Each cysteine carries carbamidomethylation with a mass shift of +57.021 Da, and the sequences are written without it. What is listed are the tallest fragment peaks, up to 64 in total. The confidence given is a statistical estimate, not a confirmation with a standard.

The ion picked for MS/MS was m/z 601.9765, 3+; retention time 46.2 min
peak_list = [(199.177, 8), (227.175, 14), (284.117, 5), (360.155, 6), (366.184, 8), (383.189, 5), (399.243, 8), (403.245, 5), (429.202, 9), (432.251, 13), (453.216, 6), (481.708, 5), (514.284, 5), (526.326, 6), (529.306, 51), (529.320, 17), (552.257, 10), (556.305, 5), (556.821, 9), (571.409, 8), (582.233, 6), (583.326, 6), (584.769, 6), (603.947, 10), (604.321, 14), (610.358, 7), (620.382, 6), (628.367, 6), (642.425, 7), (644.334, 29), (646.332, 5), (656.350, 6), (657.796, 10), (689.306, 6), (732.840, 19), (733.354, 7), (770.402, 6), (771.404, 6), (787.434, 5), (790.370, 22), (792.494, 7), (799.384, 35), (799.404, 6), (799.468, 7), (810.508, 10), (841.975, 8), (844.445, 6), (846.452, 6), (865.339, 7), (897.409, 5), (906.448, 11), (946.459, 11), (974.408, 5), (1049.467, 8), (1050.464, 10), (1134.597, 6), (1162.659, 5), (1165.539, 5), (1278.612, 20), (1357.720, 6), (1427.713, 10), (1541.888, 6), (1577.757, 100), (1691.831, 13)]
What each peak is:
mz,ion
199.177,a2+
227.175,b2+
432.251,y4+
526.326,b5+
529.306,y5+
556.305,y11++
644.334,y6+
732.840,y14++
790.370,b7+
844.445,y8+
1278.612,y12+
1577.757,y15+
Suggested sequence: IILADEPVASLDPVSAR, carrying a calcium ion in place of two protons (+37.947 Da) at an undetermined site
Reliability: 0.90
Competing matches: none in contention
Species: Caulobacter vibrioides

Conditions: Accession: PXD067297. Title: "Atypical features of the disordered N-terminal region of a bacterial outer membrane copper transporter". The analysed material came from Caulobacter vibrioides NA1000. Experimental condition: strain: NA1000; medium: PYE. Digestion protease: trypsin. Instrument for these spectra: timsTOF Pro.